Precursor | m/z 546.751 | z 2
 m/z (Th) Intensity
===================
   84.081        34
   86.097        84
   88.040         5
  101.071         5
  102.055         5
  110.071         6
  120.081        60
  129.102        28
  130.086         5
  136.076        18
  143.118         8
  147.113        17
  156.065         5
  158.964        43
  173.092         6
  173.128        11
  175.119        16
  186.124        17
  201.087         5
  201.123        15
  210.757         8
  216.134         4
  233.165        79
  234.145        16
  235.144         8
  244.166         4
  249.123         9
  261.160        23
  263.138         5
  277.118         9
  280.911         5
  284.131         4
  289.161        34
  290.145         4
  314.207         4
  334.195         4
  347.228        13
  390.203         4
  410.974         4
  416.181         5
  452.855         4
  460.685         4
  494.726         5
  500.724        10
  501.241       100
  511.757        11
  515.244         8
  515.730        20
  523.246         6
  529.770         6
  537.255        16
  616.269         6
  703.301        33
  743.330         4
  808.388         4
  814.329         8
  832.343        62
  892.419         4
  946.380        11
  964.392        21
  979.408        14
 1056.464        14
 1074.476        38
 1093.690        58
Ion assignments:
ion	m/z
y4	501.24
imm. L/I	86.10
a2	233.17
y7	832.34
imm. F	120.08
y2	289.16
y6	703.30
b2	261.16
y1	175.12
y8	979.41
internal-FE-CO	249.12
internal-FE	277.12
y7-H2O	814.33
y5	616.27
imm. E	102.06
imm. D	88.04
b3	390.20
Best hit: LFESDPDNR
Conf.: 0.99
Modifications: none; Chemical formula: C46H69N13O18; Bonds covered: 7 of 8; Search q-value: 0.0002; Species: Nitrososphaera viennensis; Residues the ladder does not order: P6-D7

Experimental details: Sample origin: Nitrososphaera viennensis EN76. Sample conditions: strain: EN76; material: membrane fraction; medium: freshwater medium with ammonium chloride and pyruvate; setting: continuous bioreactor culture; extract: n-dodecyl-beta-D-maltoside solubilised membrane proteins, gel bands. Proteins were proteolysed with trypsin. Instrument = Q Exactive HF. Peaks come from MaxQuant's processed lists, in which most multiply charged fragments are given as 1+.